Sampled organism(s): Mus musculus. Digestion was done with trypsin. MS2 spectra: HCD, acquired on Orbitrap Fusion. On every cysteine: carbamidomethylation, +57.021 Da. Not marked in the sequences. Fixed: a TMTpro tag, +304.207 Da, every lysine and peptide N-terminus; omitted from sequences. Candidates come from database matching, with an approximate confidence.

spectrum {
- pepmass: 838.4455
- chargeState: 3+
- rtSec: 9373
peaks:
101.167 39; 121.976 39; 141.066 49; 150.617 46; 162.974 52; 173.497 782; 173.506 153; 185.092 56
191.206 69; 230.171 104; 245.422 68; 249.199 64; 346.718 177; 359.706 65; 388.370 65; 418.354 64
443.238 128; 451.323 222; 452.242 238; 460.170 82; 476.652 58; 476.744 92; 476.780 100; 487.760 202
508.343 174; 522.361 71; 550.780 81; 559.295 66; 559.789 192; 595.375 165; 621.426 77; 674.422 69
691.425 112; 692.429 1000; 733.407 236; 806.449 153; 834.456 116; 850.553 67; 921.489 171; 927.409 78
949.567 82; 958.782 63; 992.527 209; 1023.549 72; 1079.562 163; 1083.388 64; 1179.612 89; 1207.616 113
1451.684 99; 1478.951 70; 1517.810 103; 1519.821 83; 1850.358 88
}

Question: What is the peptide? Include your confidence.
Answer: EGLETSASGAEDLSGLPSGK - very high

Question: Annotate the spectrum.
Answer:
m/z 692.43: y4
m/z 733.41: b4
m/z 451.32: y1
m/z 992.53: b7
m/z 346.72: y4²⁺
m/z 508.34: y2
m/z 921.49: b6
m/z 595.38: y3
m/z 1079.56: b8
m/z 834.46: b5
m/z 1207.62: b10
m/z 1451.68: b12
m/z 949.57: y7
m/z 674.42: y4-H2O
m/z 185.09: internal PS

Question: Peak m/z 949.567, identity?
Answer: The ion y7 accounts for m/z 949.567: the last 7 residues (SGLPSGK), charge 1+.

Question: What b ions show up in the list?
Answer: b4, b5, b6, b7, b8, b10 and b12.

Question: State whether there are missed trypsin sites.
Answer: There are none.

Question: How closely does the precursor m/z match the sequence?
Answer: The deviation from the calculated m/z of 838.4457 is -0.3 ppm.